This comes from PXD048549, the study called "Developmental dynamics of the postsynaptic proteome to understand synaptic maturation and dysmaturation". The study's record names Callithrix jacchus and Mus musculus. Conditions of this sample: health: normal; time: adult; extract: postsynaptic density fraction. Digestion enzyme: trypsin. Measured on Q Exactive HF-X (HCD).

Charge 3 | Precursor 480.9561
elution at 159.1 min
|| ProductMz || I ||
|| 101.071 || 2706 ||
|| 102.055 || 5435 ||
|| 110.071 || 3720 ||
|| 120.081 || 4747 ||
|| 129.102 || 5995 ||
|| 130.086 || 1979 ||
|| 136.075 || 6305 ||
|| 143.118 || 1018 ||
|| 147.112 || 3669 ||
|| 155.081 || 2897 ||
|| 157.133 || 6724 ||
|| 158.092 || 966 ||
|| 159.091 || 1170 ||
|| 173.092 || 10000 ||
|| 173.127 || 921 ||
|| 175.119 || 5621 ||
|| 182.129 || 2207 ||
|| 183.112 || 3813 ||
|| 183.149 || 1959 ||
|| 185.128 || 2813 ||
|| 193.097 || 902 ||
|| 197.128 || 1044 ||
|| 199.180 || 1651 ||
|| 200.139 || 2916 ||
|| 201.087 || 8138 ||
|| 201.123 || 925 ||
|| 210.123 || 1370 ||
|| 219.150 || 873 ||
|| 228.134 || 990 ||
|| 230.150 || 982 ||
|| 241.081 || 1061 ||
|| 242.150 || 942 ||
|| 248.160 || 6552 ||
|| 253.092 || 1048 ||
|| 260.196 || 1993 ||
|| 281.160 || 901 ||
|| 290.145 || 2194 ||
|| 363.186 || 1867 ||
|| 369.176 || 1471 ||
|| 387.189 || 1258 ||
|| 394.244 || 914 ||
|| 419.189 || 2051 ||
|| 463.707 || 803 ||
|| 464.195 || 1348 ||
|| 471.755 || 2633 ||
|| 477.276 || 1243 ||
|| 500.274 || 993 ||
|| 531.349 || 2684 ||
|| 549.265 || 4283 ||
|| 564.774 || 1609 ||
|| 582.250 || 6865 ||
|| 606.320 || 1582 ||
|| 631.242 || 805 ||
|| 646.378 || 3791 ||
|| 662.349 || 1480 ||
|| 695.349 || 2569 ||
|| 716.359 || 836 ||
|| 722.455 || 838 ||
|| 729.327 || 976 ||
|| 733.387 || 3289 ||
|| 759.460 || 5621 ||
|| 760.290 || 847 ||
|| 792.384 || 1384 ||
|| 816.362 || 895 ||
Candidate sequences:
- KLQLPAALESSKR	90%
Chemical formula: C63H113N19O19 | Explained intensity: 11% | Backbone bonds with an ion: 4 of 12 | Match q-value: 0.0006 | Source protein: Family with sequence similarity 171 member A1 (FAM171A1, U3FNU5) | Species: Callithrix jacchus
Fragment annotation: 101.07 immonium Q; 102.06 immonium E; 158.09 y1-NH3; 175.12 y1; 477.28 y4; 606.32 y5; 722.46 b7
Probably mixed in: QVALWDTK, charge 2, m/z 480.76; its peaks: 147.11 y1; 228.13 b2; 248.16 y2; 363.19 y3; 549.27 y4; 662.35 y5; 733.39 y6